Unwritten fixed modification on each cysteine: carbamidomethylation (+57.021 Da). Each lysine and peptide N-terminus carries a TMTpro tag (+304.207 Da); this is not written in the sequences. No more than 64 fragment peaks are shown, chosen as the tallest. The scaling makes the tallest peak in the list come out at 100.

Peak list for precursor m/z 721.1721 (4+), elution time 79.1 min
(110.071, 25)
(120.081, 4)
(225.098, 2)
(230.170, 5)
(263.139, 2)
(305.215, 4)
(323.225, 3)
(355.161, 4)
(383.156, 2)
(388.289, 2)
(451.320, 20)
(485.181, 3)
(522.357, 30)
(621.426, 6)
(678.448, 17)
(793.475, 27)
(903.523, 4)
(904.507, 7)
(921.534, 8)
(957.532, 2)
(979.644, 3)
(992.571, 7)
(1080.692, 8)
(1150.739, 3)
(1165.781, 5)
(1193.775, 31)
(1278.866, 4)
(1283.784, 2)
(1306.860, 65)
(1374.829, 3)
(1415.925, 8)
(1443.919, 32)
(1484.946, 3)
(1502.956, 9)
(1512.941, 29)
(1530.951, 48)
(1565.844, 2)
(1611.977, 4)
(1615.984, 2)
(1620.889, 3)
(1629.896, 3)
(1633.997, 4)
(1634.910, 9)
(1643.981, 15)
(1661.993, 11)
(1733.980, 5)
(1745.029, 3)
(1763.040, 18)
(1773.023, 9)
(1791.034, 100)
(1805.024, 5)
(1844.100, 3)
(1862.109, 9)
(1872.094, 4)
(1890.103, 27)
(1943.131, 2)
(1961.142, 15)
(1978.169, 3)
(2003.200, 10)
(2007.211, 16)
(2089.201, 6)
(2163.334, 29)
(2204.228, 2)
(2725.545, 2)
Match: KLETLLHSMEVAQN(deam)GVAK
Match confidence: 0.99
Molecular formula: C109[13C]21H220N26[15N]6O37S; Explained intensity: 82%; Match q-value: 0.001; Stretches of unproven order: K1-E3
Interpreted peaks:
m/z 451.320: y1
m/z 522.357: y2
m/z 621.426: y3
m/z 678.448: y4
m/z 793.475: y5
m/z 921.534: y6
m/z 992.571: y7
m/z 979.644: b3
m/z 1080.692: b4
m/z 1193.775: b5
m/z 1306.860: b6
m/z 1443.919: b7
m/z 1530.951: b8
m/z 1661.993: b9
m/z 1791.034: b10
m/z 1890.103: b11
m/z 1961.142: b12
m/z 2089.201: b13
m/z 2204.228: b14
m/z 904.507: y6-NH3
m/z 1512.941: b8-H2O
m/z 1643.981: b9-H2O
m/z 1773.023: b10-H2O
m/z 1872.094: b11-H2O
m/z 1943.131: b12-H2O
m/z 1165.781: a5
m/z 1278.866: a6
m/z 1415.925: a7
m/z 1502.956: a8
m/z 1633.997: a9
m/z 1763.040: a10
m/z 1862.109: a11
m/z 225.098: HS internal
m/z 485.181: HSME internal
m/z 110.071: Imm-H
m/z 305.215: tag ion

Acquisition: Organism: Rattus norvegicus. Conditions of this sample: material: hippocampus; time: young adult (8 weeks old at start); tmt mix: ethanol gavage and water gavage rats; fraction: 13. Proteolysis: trypsin. The peptides were measured on Q Exactive HF.